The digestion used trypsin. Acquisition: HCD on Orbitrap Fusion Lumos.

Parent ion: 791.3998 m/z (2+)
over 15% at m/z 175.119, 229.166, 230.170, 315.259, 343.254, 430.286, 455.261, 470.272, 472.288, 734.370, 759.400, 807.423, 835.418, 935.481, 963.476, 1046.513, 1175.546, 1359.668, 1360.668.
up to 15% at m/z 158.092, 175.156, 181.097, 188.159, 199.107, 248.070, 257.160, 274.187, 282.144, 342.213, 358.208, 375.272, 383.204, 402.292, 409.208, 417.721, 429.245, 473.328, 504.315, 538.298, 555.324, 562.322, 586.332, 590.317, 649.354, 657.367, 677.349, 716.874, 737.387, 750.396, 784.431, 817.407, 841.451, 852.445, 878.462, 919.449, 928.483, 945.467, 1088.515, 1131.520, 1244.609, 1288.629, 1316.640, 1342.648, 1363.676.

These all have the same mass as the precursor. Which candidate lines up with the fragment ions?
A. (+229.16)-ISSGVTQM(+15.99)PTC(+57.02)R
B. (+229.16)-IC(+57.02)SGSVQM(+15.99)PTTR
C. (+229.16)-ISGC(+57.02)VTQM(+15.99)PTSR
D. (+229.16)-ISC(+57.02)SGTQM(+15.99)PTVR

The answer is (+229.16)-ISC(+57.02)SGTQM(+15.99)PTVR, option D. The matched b and y ions number 3 for A, 4 for B, 3 for C and 10 for D.

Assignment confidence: almost certain, 99%
Matched peaks: 158.09 -> y1-NH3, 175.12 -> y1, 230.17 -> cleaved tag, 257.16 -> y2-NH3, 274.19 -> y2, 315.26 -> a1, 343.25 -> b1, 358.21 -> y3-NH3, 402.29 -> a2, 430.29 -> b2, 455.26 -> y4-NH3, 472.29 -> y4, 555.32 -> y5-CH4SO, 562.32 -> a3, 590.32 -> b3, 649.35 -> a4, 677.35 -> b4, 734.37 -> b5, 759.40 -> p-CH4SO 2+, 784.43 -> y7-CH4SO, 807.42 -> a6, 817.41 -> b6-H2O, 835.42 -> b6, 841.45 -> y8-CH4SO, 928.48 -> y9-CH4SO, 935.48 -> a7, 945.47 -> b7-H2O, 963.48 -> b7, 1046.51 -> b8-CH4SO, 1088.52 -> y10-CH4SO, 1175.55 -> y11-CH4SO, 1244.61 -> b10-CH4SO